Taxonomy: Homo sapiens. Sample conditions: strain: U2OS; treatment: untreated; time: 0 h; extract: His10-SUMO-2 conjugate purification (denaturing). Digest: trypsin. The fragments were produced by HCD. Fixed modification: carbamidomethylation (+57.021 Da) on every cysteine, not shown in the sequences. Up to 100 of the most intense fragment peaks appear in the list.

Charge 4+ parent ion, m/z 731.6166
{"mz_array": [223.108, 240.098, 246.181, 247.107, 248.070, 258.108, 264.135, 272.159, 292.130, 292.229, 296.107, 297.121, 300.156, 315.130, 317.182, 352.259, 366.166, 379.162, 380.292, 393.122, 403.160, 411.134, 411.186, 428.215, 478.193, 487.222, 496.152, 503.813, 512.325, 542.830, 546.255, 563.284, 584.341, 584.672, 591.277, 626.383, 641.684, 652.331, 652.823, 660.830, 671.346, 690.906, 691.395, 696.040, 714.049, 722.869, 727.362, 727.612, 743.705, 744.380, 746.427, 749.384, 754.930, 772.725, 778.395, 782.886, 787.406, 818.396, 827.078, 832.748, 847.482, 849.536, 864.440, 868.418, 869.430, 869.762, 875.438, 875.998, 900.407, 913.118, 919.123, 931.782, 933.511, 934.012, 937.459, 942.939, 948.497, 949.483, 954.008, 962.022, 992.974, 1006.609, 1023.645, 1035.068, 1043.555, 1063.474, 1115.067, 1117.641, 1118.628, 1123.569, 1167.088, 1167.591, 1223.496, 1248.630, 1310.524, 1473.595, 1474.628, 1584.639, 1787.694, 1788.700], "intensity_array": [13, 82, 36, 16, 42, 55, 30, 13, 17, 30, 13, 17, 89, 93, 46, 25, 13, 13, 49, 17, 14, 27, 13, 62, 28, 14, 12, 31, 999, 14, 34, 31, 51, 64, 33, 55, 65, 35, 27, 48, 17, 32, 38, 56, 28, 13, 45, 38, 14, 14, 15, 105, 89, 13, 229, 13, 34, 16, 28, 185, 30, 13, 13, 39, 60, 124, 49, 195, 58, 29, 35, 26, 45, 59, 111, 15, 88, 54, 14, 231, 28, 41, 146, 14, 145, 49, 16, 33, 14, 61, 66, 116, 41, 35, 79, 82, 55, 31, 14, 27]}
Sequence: LGEQYSCYGDGGKQELDPQRLQIIR
Probability: 0.99
Not ruled out: none in contention
Mods: only the fixed ones
Formula: C125H199N37O42S
Error: +2.7 ppm
Explained intensity: 72%
Cleavages seen: 15 of 24
From protein: BEN domain-containing protein 3 (BEND3, Q5T5X7)
Organism: Homo sapiens
Fragment assignments: internal EQ-H2O at 240.098, internal SC at 248.070, internal EQ at 258.108, internal QY-CO at 264.135, a3+ at 272.159, internal QY at 292.130, internal GEQ-H2O at 297.121, b3+ at 300.156, internal GEQ at 315.130, internal QYS at 379.162, internal YSC-H2O at 393.122, internal YSC at 411.134, b4-NH3+ at 411.186, b4+ at 428.215, internal GEQY at 478.193, internal CYGD at 496.152, y8-NH3++ at 503.813, y8++ at 512.325, a5+ at 563.284, y15+++ at 584.341, y15+++ M+1 at 584.672, b5+ at 591.277, y10++ at 626.383, y17+++ at 641.684, y11++ at 690.906, y18+++ at 696.040, prec-NH3++++ at 727.362, prec-NH3++++ M+1 at 727.612, y12-NH3++ at 746.427, y19+++ at 749.384, y12++ at 754.930, y20+++ at 778.395, y21+++ at 832.748, y14++ at 847.482, y22+++ at 875.438, y15++ at 875.998, y16++ at 933.511, y16++ M+1 at 934.012, y24+++ at 937.459, y17++ at 962.022, y8-NH3+ at 1006.609, y8+ at 1023.645, y18++ at 1043.555, b19++ at 1063.474, y19-NH3++ at 1115.067, y19++ at 1123.569, y20++ at 1167.088, y20++ M+1 at 1167.591, y21++ at 1248.630